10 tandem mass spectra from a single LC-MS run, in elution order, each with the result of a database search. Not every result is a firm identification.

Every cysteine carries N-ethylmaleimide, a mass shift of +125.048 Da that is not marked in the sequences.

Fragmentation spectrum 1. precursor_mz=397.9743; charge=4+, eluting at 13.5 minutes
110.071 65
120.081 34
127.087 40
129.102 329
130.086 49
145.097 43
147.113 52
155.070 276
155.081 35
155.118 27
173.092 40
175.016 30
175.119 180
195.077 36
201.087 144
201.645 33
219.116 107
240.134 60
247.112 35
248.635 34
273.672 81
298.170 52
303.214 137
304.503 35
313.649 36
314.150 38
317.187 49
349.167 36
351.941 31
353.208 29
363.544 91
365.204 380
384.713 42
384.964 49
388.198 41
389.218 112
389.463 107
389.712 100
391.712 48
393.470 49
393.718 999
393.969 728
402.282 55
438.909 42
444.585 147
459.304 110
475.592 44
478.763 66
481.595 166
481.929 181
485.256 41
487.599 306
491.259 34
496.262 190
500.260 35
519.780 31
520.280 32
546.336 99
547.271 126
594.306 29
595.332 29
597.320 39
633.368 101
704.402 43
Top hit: not identified

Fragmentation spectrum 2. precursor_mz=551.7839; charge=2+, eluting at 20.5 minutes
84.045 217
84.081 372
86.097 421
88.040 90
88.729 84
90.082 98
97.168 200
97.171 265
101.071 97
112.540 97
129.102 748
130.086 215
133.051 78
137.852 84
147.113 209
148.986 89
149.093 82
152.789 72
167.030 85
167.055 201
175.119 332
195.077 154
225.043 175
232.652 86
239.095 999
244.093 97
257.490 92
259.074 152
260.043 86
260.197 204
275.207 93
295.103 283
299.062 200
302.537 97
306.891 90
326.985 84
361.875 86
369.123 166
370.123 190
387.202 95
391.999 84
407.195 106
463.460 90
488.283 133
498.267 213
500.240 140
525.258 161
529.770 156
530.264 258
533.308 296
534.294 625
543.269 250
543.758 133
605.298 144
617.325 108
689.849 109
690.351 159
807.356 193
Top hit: no confident match

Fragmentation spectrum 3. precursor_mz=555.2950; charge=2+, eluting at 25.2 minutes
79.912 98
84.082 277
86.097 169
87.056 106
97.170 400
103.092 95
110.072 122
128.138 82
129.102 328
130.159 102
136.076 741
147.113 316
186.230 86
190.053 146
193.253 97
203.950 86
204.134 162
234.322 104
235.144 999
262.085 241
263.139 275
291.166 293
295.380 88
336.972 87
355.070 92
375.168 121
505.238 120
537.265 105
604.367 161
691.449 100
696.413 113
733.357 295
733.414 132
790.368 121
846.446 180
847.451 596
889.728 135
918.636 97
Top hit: YVNEVTKEK
Estimated probability: 0.80
Could also be: none found
Ions assigned:
84.082  imm. K-NH3
87.056  imm. N
129.102  y1-H2O
136.076  imm. Y
147.113  y1
235.144  a2
263.139  b2
604.367  y5
733.414  y6
847.451  y7

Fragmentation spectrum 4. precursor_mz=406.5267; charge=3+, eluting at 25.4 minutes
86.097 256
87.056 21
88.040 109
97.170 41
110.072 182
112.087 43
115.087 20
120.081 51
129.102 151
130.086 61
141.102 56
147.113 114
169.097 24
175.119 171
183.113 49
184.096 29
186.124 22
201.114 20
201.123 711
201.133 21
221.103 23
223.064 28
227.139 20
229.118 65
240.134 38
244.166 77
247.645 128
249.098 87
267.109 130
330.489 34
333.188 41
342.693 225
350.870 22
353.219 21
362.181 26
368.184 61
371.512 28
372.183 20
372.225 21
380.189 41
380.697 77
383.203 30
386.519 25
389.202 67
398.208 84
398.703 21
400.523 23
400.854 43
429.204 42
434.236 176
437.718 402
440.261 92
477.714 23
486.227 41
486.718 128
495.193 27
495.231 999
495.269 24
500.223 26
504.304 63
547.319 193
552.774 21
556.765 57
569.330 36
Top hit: DLDNHEYRR
Estimated probability: 0.70
Could also be: none found
Ions assigned:
86.097  imm. L/I
87.056  imm. N
88.040  a1
110.072  imm. H
112.087  imm. R-NH3
175.119  y1
201.123  a2
229.118  b2
247.645  y3 2+
249.098  HE-H2O internal
267.109  HE internal
330.489  y7 3+
368.184  y8 3+
372.183  y5-NH3 2+
380.697  y5 2+
400.523  p-H2O 3+
400.854  p-NH3 3+
429.204  y6-NH3 2+
437.718  y6 2+
486.227  y7-H2O 2+
486.718  y7-NH3 2+
495.231  y7 2+

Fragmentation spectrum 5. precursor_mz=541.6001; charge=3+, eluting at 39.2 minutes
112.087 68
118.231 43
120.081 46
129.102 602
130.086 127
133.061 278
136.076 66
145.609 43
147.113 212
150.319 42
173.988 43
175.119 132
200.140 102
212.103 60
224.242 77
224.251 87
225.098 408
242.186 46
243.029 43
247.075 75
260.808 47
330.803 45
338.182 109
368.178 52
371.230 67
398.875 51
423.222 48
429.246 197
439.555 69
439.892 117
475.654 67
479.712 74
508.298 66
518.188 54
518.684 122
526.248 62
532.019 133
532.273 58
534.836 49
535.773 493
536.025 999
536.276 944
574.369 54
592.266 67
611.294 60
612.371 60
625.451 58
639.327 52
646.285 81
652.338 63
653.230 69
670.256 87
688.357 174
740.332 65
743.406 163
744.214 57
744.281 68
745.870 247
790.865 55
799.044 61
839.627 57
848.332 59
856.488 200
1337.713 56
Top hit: LKELQQNVNHNGDN
Estimated probability: 0.80
Could also be: none found
Ions assigned:
133.061  y1
242.186  b2
371.230  b3
612.371  b5
653.230  y6-NH3
670.256  y6
688.357  b12 2+
745.870  b13 2+

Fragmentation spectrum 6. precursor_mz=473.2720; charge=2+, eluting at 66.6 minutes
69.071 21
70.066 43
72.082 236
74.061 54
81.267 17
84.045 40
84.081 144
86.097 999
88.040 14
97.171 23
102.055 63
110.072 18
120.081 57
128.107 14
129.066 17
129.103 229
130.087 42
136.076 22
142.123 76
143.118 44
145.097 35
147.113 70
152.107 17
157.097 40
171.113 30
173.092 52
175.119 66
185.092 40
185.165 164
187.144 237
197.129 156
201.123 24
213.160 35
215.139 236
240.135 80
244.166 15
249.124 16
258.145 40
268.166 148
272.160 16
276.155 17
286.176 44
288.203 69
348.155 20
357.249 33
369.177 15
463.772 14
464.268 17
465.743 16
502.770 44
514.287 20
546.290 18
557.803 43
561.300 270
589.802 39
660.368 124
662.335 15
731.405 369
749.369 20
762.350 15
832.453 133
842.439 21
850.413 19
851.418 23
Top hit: ITAVSGEIR
Estimated probability: 0.95
Could also be: none found
Source protein: Phosphatidylinositol 4-kinase alpha (Pi4KIIIalpha, Q9U1K8)
Ions assigned:
72.082  imm. V
74.061  imm. T
84.045  imm. E-H2O
86.097  imm. L/I
102.055  imm. E
143.118  AV-CO internal
145.097  TA-CO internal
171.113  AV internal
173.092  TA internal
175.119  y1
187.144  a2
197.129  b2-H2O
215.139  b2
240.135  AVS-H2O internal
258.145  AVS internal
268.166  b3-H2O
272.160  TAV internal
286.176  b3
288.203  y2
464.268  p-H2O 2+
561.300  y5
660.368  y6
731.405  y7
832.453  y8

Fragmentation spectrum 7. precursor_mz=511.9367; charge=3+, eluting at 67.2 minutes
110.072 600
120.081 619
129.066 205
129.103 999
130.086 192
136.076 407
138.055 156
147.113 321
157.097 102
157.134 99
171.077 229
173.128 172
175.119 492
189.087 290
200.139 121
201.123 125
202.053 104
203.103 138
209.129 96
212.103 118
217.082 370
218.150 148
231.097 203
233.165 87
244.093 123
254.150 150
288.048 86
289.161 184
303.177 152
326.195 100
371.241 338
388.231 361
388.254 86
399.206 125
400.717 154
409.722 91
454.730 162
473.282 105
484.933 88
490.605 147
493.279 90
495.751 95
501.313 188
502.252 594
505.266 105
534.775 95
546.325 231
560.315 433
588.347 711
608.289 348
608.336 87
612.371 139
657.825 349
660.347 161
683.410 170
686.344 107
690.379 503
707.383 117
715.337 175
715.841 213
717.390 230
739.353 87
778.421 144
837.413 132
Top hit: not identified

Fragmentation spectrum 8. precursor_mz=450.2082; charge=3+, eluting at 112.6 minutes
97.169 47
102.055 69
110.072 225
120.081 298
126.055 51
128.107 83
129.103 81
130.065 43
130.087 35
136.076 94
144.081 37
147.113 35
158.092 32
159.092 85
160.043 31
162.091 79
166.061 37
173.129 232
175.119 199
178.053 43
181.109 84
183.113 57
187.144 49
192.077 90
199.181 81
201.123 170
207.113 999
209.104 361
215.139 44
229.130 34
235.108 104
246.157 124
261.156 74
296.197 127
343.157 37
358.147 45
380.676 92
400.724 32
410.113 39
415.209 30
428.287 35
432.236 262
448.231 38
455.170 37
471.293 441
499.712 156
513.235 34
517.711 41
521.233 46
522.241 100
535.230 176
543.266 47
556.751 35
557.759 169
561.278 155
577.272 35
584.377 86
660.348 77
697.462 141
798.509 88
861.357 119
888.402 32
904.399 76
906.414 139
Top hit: unknown

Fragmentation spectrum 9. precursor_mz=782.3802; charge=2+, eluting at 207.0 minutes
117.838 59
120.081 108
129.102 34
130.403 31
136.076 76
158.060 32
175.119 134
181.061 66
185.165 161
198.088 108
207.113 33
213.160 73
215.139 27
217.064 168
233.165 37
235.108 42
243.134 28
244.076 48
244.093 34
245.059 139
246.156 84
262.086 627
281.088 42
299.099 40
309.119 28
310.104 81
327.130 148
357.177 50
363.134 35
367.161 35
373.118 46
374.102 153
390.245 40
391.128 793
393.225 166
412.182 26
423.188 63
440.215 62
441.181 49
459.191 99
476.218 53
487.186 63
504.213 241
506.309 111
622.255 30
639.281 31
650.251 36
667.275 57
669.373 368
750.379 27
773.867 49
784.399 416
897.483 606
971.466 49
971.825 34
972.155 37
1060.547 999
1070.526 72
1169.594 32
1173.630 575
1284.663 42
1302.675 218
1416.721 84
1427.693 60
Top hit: none found

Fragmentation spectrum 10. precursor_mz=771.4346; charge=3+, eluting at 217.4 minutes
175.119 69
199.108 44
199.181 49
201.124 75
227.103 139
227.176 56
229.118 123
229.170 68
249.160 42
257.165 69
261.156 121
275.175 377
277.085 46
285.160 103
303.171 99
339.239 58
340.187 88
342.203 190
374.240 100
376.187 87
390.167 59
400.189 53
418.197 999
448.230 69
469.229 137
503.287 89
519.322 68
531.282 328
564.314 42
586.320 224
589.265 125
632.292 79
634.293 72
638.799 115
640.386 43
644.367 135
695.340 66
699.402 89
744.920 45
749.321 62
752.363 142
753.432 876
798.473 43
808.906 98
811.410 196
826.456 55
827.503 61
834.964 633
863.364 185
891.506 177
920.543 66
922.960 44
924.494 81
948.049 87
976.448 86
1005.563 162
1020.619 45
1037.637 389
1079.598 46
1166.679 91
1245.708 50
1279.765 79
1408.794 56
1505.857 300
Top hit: RQDLRNMYVVLKPIPDNLK
Estimated probability: 0.55
Could also be: none found
Ions assigned:
374.240  y3
519.322  y9 2+
586.320  y5
699.402  y6
891.506  y15-H2O 2+
948.049  y16-H2O 2+
1005.563  y17-H2O 2+
1020.619  y9-NH3
1037.637  y9

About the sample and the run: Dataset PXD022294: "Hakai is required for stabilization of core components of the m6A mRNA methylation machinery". organism=Drosophila melanogaster. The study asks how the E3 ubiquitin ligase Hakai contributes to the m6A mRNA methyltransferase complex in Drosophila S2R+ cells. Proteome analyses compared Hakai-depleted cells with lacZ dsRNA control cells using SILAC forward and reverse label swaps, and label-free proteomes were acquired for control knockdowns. Conditions of this sample: strain: S2R+; material: cells; genotype: control knockdown (lacZ dsRNA). The proteins had been digested by trypsin. Instrument and fragmentation method: Q Exactive Plus, HCD.